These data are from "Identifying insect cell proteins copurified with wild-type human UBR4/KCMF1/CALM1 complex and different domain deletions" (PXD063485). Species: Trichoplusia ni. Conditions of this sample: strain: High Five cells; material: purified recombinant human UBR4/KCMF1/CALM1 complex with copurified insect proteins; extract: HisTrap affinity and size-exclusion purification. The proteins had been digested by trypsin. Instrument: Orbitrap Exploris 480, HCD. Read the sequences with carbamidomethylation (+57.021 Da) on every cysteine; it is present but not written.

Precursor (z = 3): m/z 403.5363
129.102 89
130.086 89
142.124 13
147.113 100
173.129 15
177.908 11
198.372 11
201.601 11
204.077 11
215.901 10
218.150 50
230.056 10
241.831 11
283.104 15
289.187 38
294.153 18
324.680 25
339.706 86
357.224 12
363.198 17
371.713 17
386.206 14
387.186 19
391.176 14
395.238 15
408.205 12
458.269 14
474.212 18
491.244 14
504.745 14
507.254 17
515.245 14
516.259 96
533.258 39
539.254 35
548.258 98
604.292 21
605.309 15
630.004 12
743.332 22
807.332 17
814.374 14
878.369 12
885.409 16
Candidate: LSRM[+15.9949]TAEDAAK
Probability: 99%
PTMs: oxidation on M4
Elemental formula: C48H85N15O19S
Calculated mass: 1207.5867 Da
Mass error: +0.3 ppm
Precursor neutral mass: 1207.587 Da
Order taken from the database: M4-T5, E7-D8
Explained peaks:
m/z 147.113: y1
m/z 218.150: y2
m/z 289.187: y3
m/z 533.258: y5
m/z 604.292: y6
m/z 504.745: y9^2+
m/z 548.258: y10^2+
m/z 357.224: b3
m/z 605.309: b5
m/z 129.102: y1-H2O
m/z 130.086: y1-NH3
m/z 386.206: y4-H2O
m/z 387.186: y4-NH3
m/z 515.245: y5-H2O
m/z 516.259: y10-CH4SO^2+
m/z 539.254: y10-H2O^2+
m/z 294.153: b5-H2O^2+
m/z 173.129: a2
m/z 391.176: int(SRM[+15.9949])